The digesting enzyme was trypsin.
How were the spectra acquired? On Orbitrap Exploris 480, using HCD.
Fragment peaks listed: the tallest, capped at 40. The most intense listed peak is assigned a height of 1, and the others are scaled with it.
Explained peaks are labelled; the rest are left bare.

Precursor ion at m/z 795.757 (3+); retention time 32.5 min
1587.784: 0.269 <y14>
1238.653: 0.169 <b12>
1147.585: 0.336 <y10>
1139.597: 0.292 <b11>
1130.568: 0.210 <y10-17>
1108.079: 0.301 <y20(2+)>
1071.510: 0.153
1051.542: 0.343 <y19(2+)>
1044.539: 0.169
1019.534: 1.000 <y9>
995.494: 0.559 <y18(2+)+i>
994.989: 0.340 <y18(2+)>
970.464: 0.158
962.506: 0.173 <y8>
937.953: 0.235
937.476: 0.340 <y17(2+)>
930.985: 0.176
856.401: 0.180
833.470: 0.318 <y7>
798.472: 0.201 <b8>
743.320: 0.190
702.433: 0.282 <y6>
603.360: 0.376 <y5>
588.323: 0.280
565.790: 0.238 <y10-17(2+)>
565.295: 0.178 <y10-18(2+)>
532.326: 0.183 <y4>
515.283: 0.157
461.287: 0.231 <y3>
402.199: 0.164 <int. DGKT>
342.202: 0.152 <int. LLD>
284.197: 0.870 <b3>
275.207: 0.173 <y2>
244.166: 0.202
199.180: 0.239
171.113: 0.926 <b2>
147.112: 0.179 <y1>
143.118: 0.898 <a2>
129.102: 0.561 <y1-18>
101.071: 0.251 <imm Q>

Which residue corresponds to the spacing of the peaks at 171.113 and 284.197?
The spacing of 113.084 matches leucine or isoleucine (L/I), whose residue mass is 113.084.

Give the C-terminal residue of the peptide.
K, that is, lysine.

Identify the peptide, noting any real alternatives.
AVLLDGKTPEDVQGEMVAAWKK
P(correct): 99%

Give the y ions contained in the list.
y1, y2, y3, y4, y5, y6, y7, y8, y9, y10, y14, y17, y18, y19 and y20.

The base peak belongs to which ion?
It is y9 at m/z 1019.534: the last 9 residues (GEMVAAWKK), charge 1+.

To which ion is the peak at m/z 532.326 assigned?
m/z 532.326 = y4; the last 4 residues (AWKK), charge 1+.

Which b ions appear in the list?
b2, b3, b8, b11 and b12.